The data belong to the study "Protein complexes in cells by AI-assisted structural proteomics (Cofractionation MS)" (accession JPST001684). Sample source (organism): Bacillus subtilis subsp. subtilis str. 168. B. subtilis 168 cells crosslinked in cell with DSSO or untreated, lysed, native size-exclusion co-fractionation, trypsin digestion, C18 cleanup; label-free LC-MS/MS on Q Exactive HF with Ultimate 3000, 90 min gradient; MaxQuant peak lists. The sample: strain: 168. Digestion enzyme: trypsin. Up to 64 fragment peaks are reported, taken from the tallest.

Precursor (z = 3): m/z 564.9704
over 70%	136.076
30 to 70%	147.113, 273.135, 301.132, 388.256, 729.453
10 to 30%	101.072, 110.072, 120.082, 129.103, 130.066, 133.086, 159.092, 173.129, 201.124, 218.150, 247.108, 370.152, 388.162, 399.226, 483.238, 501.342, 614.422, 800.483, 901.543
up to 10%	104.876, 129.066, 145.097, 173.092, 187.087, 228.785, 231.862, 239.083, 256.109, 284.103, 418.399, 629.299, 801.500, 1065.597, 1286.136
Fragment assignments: 147.113 y1, 218.150 y2, 388.256 y4, 501.342 y5, 614.422 y6, 729.453 y7, 800.483 y8, 901.543 y9, 301.132 b2, 388.162 b3, 629.299 b5, 129.103 y1-H2O, 201.124 y2-NH3, 284.103 b2-NH3, 370.152 b3-H2O, 483.238 b4-H2O, 273.135 a2, 145.097 internal-TA-CO, 173.092 internal-TA, 399.226 internal-DLLG, 101.072 Imm-Q, 136.076 Imm-Y, 159.092 Imm-W
Putative IDs:
1) NWSLQYTADLLGIAK, probability 0.99
Modifications: none | Molecular formula: C78H121N19O23 | Monoisotopic mass: 1691.8883 Da | Bonds covered: 11 of 14 | From protein: HTH-type transcriptional regulator AnsR (ansR, Q07683) | Position in protein: 14-28 | Protein's organism: Bacillus subtilis